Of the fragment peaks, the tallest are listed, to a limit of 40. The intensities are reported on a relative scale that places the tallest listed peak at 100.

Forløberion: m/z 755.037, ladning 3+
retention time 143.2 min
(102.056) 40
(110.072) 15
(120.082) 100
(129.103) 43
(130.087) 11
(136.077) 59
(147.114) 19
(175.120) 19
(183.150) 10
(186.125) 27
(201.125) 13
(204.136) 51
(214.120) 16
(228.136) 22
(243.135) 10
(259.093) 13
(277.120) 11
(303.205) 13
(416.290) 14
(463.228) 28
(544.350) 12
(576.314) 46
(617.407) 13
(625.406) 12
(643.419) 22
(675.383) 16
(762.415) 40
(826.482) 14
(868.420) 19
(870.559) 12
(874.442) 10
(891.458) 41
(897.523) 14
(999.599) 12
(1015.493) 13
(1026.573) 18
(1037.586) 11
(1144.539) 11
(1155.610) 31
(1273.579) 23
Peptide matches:
  IC(cam)NHPFVFEEVESVLNSSR (confidence 99%)
PTMs: carbamidomethylation on C2 | Molecular formula: C99H151N27O32S | Theoretical neutral mass: 2262.0739 Da | Intensity explained: 49% | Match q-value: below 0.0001 | From protein: RSC chromatin remodeling complex ATPase subunit (STH1, A0A1D8PJG4) | Location: 791-809 | Observed mass: 2262.089 Da
Peak identities: 175.12 [y1]; 463.23 [y4]; 576.31 [y5]; 675.38 [y6]; 762.42 [y7]; 891.46 [y8]; 868.42 [b7]; 1015.49 [b8]; 1144.54 [b9]; 1273.58 [b10]; 228.14 [int LN]; 259.09 [int EE]; 277.12 [int FE]; 102.06 [immonium E]; 110.07 [immonium H]; 120.08 [immonium F]

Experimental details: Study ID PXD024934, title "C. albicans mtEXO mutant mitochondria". Species: Candida albicans. The sample: material: isolated mitochondria; extract: FASP trypsin digest. Proteins were cut into peptides with trypsin. Instrument: LTQ Orbitrap Elite; fragmentation: HCD.